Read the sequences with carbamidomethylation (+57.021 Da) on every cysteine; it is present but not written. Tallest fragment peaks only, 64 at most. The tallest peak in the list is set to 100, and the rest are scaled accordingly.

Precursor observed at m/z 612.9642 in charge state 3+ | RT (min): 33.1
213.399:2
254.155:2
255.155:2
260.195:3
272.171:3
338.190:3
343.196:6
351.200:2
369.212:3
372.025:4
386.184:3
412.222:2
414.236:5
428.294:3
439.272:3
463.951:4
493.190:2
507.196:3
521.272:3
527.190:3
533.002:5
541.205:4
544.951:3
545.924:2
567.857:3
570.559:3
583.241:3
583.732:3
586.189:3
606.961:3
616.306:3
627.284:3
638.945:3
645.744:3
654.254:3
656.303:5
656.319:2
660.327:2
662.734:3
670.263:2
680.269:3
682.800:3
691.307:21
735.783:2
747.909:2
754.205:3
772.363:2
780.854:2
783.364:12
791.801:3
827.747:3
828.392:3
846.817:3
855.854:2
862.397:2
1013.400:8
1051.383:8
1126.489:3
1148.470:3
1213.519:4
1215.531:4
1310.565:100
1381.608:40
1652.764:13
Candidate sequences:
1) LASALAPSIY(ph)EHEDIK (confidence 0.99)
PTMs: phosphorylation on Y10
Intensity explained: 62%
Bond coverage: 10 of 15
Precursor neutral mass: 1835.871 Da
Assignments:
| m/z | ion |
|---|---|
| 1310.565 | y10 |
| 1381.608 | y11 |
| 691.307 | y11(2+) |
| 1652.764 | y14 |
| 783.364 | y13(2+) |
| 1013.400 | y7 |
| 343.196 | b4 |
| 1213.519 | y9 |
| 541.205 | int(PSIY(ph)) |
| 507.196 | y7(2+) |
| 260.195 | y2 |
| 682.800 | y11-17(2+) |
| 606.961 | precursor-18(3+) |
| 1126.489 | y8 |
| 369.212 | int(LAPS) |
| 862.397 | y15(2+) |

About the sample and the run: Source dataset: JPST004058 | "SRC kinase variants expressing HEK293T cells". The material is from Homo sapiens. Recorded for this sample: strain: HEK293T; material: cell lysate; extract: TiO2 phosphopeptide enrichment. The enzyme used for digestion was trypsin.